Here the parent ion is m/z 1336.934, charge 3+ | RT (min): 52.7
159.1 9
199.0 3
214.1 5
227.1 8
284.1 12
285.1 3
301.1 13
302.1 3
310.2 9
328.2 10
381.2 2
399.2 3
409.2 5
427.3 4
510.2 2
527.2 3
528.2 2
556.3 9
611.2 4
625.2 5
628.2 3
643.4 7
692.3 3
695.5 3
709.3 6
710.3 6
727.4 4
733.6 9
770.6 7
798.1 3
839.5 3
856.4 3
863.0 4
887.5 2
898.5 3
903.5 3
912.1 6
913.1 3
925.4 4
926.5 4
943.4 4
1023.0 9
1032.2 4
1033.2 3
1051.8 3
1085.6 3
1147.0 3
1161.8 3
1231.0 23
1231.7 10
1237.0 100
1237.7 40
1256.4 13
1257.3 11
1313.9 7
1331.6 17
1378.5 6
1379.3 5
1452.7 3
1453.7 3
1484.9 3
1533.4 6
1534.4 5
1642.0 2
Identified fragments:
159.1	immonium W
284.1	b(2)-NH3
301.1	b(2)
381.2	b(3)-NH3
510.2	b(4)-NH3
527.2	b(4)
611.2	b(5)-NH3
628.2	b(5)
709.3	b(6)-H2O
710.3	b(6)-NH3
727.4	b(6)
856.4	b(7)
863.0	y(14) 2+
898.5	y(7)
925.4	b(8)-H2O
943.4	b(8)
1023.0	y(27) 3+
1231.0	y(33)-H2O 3+
1237.0	y(33) 3+
1256.4	y(21) 2+
1642.0	y(29) 2+
Peptide candidates:
1) WNPETVESPGGVEDSQQCLEVEEGPEREQHQ[+0.9840]ESLR (70%)
2) WNPETVESPGGVEDSQQCLEVEEGPEREQ[+0.9840]HQESLR (15%)
3) anything else (15%)
Source protein: Nestin (Nes, Q6P5H2) | Protein's organism: Mus musculus

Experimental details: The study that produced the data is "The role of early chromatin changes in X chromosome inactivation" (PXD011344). The sample derives from Mus musculus. Conditions of this sample: strain: TX1072 female embryonic stem cell line or derived clone; material: embryonic stem cell nuclear extract; extract: anti-FLAG immunoprecipitation, on-bead digest. The digestion used trypsin. Instrument and fragmentation method: Orbitrap Fusion, HCD. Low-resolution MS/MS; allow 0.5 m/z on fragment masses.